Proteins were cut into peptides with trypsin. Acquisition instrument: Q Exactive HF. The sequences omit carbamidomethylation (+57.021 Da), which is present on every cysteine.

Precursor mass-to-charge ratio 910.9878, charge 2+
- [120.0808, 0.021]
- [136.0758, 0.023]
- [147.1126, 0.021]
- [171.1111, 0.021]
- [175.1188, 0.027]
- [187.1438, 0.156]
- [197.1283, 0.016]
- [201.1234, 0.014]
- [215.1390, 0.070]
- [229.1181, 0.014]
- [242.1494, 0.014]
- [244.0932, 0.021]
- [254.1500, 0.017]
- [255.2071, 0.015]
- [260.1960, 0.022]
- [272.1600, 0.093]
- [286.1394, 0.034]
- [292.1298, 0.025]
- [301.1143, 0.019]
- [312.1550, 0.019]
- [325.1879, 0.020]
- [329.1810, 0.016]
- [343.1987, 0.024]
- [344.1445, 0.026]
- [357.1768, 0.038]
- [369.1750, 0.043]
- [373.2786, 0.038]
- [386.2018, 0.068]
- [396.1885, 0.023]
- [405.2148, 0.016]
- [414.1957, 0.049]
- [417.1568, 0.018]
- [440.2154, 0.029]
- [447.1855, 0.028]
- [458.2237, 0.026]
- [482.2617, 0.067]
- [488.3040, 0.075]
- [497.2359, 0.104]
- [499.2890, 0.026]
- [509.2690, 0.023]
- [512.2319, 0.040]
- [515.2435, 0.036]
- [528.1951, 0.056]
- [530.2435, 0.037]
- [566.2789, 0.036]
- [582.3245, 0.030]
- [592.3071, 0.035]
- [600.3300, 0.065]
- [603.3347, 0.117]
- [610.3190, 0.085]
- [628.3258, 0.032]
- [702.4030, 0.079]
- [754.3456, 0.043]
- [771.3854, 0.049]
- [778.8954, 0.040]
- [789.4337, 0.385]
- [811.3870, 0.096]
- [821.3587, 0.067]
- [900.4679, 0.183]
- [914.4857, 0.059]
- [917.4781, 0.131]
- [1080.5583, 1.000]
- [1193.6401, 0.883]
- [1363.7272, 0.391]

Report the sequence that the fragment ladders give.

The precursor has m/z 910.9878 and charge 2+, which gives a neutral mass of 1819.961 Da.

y ions read from the C-terminal end; the starting point is water plus a proton (19.018):
y1 147.1126: +128.0948 = K
y2 260.1960: +113.0834 = L/I
y3 373.2786: +113.0826 = L/I
y4 488.3040: +115.0254 = D
y5 603.3347: +115.0307 = D
y6 702.4030: +99.0683 = V
y7 789.4337: +87.0307 = S
y9 1080.5583: +291.1246 = a gap (could be Q + Y, in either order)
y10 1193.6401: +113.0818 = L/I
Spacing between the final y ion and MH+: 627.33 = a stretch that the mass alone does not identify

With a proton (1.007) as the starting point, the b ladder from the N-terminus reads:
b2 215.1390: +214.1317 = a gap (could be L/I + T, in either order)
b3 272.1600: +57.0210 = G
b4 343.1987: +71.0387 = A
b5 458.2237: +115.0250 = D
b6 515.2435: +57.0198 = G
b7 628.3258: +113.0823 = L/I

These steps get as far as [gap 214.1317]GADGLL[gap 291.1246]SVDDLLK, leaving the gaps open. L = Leu or Ile.

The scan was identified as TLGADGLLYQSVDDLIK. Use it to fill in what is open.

TL accounts for the 214.1317 gap (calc. 214.132).
YQ accounts for the 291.1246 gap (calc. 291.122).
Calculated mass 1819.957 Da; observed 1819.961 Da.

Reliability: confident
Labelled peaks:
mz,ion
147.11,y1
260.20,y2
373.28,y3
488.30,y4
603.33,y5
702.40,y6
789.43,y7
1080.56,y9
1193.64,y10
215.14,b2
272.16,b3
343.20,b4
458.22,b5
515.24,b6
628.33,b7
900.47,y8-NH3
197.13,b2-H2O
254.15,b3-H2O
325.19,b4-H2O
440.22,b5-H2O
497.24,b6-H2O
610.32,b7-H2O
187.14,a2
600.33,a7
171.11,internal-LG
201.12,internal-DL-CO
229.12,internal-DL
242.15,internal-LGA
244.09,internal-GAD
286.14,internal-DGL
292.13,internal-YQ
301.11,internal-GADG
344.14,internal-DDL
357.18,internal-LGAD
405.21,internal-LYQ
136.08,imm(Y)